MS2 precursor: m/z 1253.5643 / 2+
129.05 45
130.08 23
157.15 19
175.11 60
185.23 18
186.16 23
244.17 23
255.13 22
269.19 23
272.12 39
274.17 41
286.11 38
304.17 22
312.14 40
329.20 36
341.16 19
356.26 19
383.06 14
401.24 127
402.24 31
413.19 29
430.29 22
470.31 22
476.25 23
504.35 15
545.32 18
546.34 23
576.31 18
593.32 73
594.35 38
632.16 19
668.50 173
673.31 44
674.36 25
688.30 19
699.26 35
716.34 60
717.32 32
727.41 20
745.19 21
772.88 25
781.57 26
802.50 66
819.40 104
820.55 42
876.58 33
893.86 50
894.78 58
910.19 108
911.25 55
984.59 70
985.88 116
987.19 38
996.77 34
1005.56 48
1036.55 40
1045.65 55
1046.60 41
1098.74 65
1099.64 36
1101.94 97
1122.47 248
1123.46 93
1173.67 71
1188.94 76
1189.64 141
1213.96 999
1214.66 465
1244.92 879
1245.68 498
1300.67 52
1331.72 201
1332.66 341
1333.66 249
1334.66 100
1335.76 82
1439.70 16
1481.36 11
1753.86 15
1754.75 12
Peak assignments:
- 175.11: y1
- 272.12: y2
- 329.20: y3
- 430.29: y4
- 593.32: y5
- 819.40: y7
- 1005.56: y9
- 1173.67: y11
- 286.11: b2
- 401.24: b3
- 716.34: b5
- 157.15: y1-H2O
- 255.13: y2-NH3
- 312.14: y3-NH3
- 413.19: y4-NH3
- 576.31: y5-NH3
- 1101.94: y21-H2O 2+
- 269.19: b2-NH3
- 699.26: b5-NH3
- 688.30: a5
- 1244.92: prec-H2O 2+
- 402.24: b3 isotope
- 594.35: y5 isotope
- 717.32: b5 isotope
- 820.55: y7 isotope
Rank 1: ERDWENGSNASSPASVPEYTGPR (prob. 0.99)
Modified residues: none
Molecular formula: C105H156N32O40
Backbone bonds with an ion: 11 of 22
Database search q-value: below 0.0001
Source protein: Calmodulin-regulated spectrin-associated protein 3 (Camsap3, Q80VC9)
Protein's organism: Mus musculus

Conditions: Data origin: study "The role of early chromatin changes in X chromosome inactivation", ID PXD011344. Species of origin: Mus musculus. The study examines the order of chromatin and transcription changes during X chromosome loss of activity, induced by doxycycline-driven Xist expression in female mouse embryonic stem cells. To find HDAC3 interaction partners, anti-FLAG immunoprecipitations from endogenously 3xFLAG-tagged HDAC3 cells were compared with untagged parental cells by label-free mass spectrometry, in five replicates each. Recorded for this sample: strain: TX1072 female embryonic stem cell line or derived clone; material: embryonic stem cell nuclear extract; extract: anti-FLAG immunoprecipitation, on-bead digest. Cleavage enzyme: trypsin. The fragmentation method was HCD, and the measurements were made on Orbitrap Fusion. MS2 resolution: low (0.5 m/z tolerance).